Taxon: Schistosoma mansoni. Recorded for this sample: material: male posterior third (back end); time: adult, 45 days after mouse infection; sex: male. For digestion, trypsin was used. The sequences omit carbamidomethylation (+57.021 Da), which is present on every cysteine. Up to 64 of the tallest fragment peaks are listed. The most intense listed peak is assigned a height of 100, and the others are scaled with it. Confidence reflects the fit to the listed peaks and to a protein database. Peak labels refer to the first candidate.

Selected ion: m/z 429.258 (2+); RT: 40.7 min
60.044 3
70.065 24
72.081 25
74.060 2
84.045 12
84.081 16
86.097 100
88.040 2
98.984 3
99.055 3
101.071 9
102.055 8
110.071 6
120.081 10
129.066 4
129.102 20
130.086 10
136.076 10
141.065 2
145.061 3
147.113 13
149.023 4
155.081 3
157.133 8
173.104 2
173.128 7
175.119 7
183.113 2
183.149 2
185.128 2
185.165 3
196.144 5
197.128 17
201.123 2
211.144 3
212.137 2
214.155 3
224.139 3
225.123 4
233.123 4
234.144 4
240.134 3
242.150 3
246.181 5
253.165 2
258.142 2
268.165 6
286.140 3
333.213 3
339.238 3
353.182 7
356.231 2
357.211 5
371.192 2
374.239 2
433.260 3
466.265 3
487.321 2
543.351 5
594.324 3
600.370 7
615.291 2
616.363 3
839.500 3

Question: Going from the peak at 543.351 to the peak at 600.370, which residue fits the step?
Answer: The gap comes to 57.019. The residue that fits is glycine (G), residue mass 57.021.

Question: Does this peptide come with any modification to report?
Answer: No, none.

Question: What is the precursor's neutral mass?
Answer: 856.501 Da = 2 × (m/z − 1.00728).

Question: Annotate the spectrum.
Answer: 86.097 (immonium L/I) | 72.081 (immonium V) | 70.065 (immonium P) | 129.102 (y1-18) | 84.081 (immonium K-17) | 147.113 (y1) | 130.086 (y1-17) | 173.128 (int(SL-28)) | 600.370 (y6) | 268.165 (int(LGP)) | 543.351 (y5) | 234.144 (y2) | 155.081 (int(GP)) | 240.134 (b3-18) | 211.144 (int(PL)) | 60.044 (immonium S) | 333.213 (y3) | 145.061 (b2) | 201.123 (int(SL)) | 183.149 (int(PL-28)) | 258.142 (b3) | 183.113 (int(SL-18))

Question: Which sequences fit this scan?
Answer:
1. GSLGPLVSK, probable
Likely co-fragmented peptide: QLEIQVK/2 at m/z 429.26, with 242.150 (b2) | 246.181 (y2) | 371.192 (b3) | 374.239 (y3) | 487.321 (y4) | 616.363 (y5)